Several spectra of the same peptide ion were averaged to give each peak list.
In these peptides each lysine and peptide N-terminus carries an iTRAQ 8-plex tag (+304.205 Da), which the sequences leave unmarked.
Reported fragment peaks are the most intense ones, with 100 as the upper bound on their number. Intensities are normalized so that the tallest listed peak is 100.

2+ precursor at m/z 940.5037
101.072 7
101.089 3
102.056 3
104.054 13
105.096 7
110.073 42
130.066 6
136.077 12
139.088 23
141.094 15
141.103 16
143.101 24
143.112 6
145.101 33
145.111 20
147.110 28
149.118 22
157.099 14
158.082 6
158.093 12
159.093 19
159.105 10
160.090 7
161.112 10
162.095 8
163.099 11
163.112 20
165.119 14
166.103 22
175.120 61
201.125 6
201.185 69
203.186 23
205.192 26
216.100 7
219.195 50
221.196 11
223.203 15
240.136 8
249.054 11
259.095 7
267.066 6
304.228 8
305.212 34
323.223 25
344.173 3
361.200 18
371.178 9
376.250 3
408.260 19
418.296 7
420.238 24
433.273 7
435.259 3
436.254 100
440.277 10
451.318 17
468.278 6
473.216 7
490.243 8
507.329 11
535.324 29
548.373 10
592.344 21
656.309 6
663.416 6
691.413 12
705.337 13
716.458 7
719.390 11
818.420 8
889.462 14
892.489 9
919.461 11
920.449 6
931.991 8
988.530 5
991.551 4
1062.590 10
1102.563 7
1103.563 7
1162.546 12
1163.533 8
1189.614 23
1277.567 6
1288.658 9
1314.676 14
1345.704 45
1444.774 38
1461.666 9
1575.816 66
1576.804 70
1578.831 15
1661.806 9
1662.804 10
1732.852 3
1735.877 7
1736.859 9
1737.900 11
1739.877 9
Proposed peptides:
- MVGVSNVAISQWER, probability 99%
Modifications: only the fixed ones | Share of listed intensity explained: 39% | Residues the ladder does not order: S10-Q11
Fragment assignments: 175.120: y1, 490.243: y3, 705.337: y5, 818.420: y6, 889.462: y7, 988.530: y8, 1102.563: y9, 1189.614: y10, 1288.658: y11, 1345.704: y12, 1444.774: y13, 436.254: b1, 535.324: b2, 592.344: b3, 691.413: b4, 892.489: b6, 991.551: b7, 1062.590: b8, 1576.804: b12, 158.093: y1-NH3, 473.216: y3-NH3, 408.260: a1, 507.329: a2, 663.416: a4, 931.991: prec-NH3++, 101.072: imm Q, 102.056: imm E, 104.054: imm M, 159.093: imm W, 305.212: cleaved tag, 1103.563: y9 13C

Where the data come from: Sample: Escherichia coli. Fragmentation used: HCD.